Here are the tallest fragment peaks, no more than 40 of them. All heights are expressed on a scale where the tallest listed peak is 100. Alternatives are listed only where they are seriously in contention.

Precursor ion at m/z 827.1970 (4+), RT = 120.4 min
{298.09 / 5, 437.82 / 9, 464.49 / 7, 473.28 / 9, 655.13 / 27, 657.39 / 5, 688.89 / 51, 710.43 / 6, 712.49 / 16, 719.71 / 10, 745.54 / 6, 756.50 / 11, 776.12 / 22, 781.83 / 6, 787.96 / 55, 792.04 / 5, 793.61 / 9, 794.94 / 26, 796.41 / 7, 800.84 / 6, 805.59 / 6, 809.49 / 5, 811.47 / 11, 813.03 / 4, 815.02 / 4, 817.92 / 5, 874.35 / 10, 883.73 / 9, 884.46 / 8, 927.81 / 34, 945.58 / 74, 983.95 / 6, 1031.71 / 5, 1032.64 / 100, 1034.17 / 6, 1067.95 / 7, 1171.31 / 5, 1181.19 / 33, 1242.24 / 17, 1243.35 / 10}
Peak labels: 437.82 b6++; 464.49 y4++; 473.28 y2+ or b2+; 655.13 y7++; 688.89 y14+++; 712.49 y15+++; 719.71 y8++; 745.54 b5+; 776.12 y9++; 787.96 y17+++; 811.47 y18+++; 874.35 b6+; 884.46 y11++; 927.81 y12++ or y4+; 945.58 b7+ or y22+++; 1032.64 y14++; 1181.19 y17++
Best hit: (+229.16)-QDGSQEAPEAPLSSELEPFHPK(+229.16)PK(+229.16)
How sure: high
Competing matches: none found
Modifications: a TMT 6/10/11-plex tag on the N-terminus, a TMT 6/10/11-plex tag on K22 and a TMT 6/10/11-plex tag on K24 | Chemical formula: C139[13C]12H236N33[15N]3O46 | Calculated mass: 3304.7548 Da | Mass error: +1.2 ppm | Explained intensity: 73% | Cleavages seen: 10 of 23 | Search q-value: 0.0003 | Protein's organism: Homo sapiens | Precursor neutral mass: 3304.759 Da | Residues the ladder does not order: Q1-Q5, P8-E9, P11-S13, S14-E15, P18-H20, P21-K24

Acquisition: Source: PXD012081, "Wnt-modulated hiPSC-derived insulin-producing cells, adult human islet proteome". The origin of the sample is Homo sapiens. The study tests whether modulating Wnt signalling (WNT3A, WNT4, WNT5A, WNT5B, WNT5A plus WNT5B, or the tankyrase inhibitor G007-LK) helps hiPSC-derived stage 7 insulin-producing cells mature toward adult human islets. Cells from three hiPSC lines at stages S6, S7 day 7, S7 day 14 and Wnt-modulated S7 cells, together with pooled adult human islets, were compared by TMT 11-plex global proteomics. Each LC-MS run is one basic-pH fraction of a multiplexed pool, so each run holds all conditions. Experimental condition: run type: fraction series; material: hiPSC-derived pancreatic endocrine cells and adult pancreatic islets (mixed in TMT pool); extract: basic pH reversed-phase peptide fraction. The peptides come from proteins digested with trypsin. Run on Orbitrap Fusion, fragmented with CID. Fragment masses are of low resolution, good to about 0.5 m/z.